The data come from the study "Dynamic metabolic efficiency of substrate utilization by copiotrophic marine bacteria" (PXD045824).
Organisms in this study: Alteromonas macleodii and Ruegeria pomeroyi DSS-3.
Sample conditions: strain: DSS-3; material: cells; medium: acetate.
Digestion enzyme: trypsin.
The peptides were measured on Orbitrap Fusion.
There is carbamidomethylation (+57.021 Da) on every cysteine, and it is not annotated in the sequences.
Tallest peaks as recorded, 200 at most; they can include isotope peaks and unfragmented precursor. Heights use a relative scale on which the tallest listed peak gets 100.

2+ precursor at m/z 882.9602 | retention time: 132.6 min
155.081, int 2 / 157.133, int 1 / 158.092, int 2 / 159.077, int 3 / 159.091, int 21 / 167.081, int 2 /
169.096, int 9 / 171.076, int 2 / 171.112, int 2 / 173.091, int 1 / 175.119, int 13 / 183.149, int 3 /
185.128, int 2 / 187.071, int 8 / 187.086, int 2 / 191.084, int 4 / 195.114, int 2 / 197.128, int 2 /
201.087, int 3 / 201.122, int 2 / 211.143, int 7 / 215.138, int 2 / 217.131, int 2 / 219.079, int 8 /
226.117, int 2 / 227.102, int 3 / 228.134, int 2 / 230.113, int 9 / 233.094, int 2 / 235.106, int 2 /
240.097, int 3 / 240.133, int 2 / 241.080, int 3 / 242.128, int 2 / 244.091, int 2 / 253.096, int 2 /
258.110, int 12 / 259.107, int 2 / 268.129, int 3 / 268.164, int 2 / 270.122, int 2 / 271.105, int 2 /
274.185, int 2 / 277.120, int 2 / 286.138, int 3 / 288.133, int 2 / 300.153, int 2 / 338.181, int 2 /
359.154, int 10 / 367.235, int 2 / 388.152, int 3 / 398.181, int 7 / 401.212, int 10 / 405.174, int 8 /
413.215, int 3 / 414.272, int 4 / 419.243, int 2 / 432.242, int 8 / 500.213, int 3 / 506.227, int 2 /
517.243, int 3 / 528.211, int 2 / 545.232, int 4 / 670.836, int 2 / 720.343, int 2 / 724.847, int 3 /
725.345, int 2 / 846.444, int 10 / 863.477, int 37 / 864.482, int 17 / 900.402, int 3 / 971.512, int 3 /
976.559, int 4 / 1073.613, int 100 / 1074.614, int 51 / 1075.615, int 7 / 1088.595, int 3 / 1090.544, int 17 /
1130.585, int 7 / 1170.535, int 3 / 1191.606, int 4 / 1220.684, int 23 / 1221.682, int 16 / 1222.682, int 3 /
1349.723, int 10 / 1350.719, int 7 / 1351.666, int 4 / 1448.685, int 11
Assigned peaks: y9 1073.613, y9 iso1 1074.614, y7 863.477, y10 1220.684, immonium W 159.091, y7 iso1 864.482, y10 iso1 1221.682, y1 175.119, int(QE) 258.110, int(TQE) 359.154, y7-17 846.444, y11 1349.723, int(TQ) 230.113, int(QEF) 405.174, y7^2 432.242, y9 iso2 1075.615, y11 iso1 1350.719, b3-18 398.181, int(PL) 211.143, y8 976.559, b4 545.232, int(PPFA) 413.215, a4 517.243, y10 iso2 1222.682, int(PL-28) 183.149, int(QE-18) 240.097, int(TQEF) 506.227, y1-17 158.092, b4-17 528.211, y2 338.181, b2 288.133, b2-18 270.122, int(AL) 185.128, int(PP) 195.114, int(AL-28) 157.133
Best match: WTQEFPLPPFALYR, 99%
Elemental formula: C88H121N19O20
Theoretical neutral mass: 1763.9035 Da
Mass error: +1.3 ppm
Bonds covered: 8 of 13
Protein match: Anthranilate synthase component 1 (trpE, Q5LRI2)
Taxon: Ruegeria pomeroyi
Order taken from the database: W1-T2, P8-L12